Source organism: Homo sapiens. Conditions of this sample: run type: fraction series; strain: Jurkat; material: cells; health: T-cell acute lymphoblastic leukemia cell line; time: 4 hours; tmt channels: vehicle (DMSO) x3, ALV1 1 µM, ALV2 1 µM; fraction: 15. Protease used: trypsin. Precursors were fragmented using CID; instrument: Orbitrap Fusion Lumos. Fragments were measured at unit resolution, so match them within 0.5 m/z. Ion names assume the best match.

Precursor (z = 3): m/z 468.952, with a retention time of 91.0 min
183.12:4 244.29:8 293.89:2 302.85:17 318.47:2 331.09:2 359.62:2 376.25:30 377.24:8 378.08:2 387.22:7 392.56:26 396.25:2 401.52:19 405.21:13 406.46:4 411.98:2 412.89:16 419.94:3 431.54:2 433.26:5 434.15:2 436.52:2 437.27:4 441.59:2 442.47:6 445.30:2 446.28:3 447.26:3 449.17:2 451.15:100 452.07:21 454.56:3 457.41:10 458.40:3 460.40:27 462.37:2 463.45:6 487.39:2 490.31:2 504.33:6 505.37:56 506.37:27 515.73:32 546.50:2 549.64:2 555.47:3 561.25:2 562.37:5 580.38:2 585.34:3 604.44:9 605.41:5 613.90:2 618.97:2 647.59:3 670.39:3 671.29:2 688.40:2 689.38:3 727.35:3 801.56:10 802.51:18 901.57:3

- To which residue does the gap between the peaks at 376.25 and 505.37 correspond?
  Delta = 129.12; match: glutamate (E) (residue mass 129.04).

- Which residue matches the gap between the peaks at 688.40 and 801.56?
  The gap is 113.16, which matches leucine or isoleucine (L/I), residue mass 113.08.

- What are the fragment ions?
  [(376.25, "y1 +K[TMT6plex]"), (505.37, "y2 +E"), (604.44, "y3 +V"), (302.85, "y3²⁺"), (901.57, "y6 +PSL"), (504.33, "b4"), (688.40, "b6 +PS"), (801.56, "b7 +L"), (401.52, "b7²⁺"), (515.73, "b9²⁺ +VE"), (670.39, "b6-H2O"), (392.56, "b7-H2O²⁺"), (451.15, "b8²⁺ or y6²⁺"), (377.24, "y1 iso1")]

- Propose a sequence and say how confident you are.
  RSFIPSLVEK[TMT6plex], probability 0.99

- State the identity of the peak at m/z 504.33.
  The ion observed at m/z 504.33 is b4. It represents the first 4 residues (RSFI), charge 1+.

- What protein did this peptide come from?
  Ribosome biogenesis protein BOP1 (BOP1, Q14137), residues 244 to 253.

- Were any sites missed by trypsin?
  n = 1; after R1.

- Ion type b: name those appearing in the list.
  b4, b6, b7 and b9.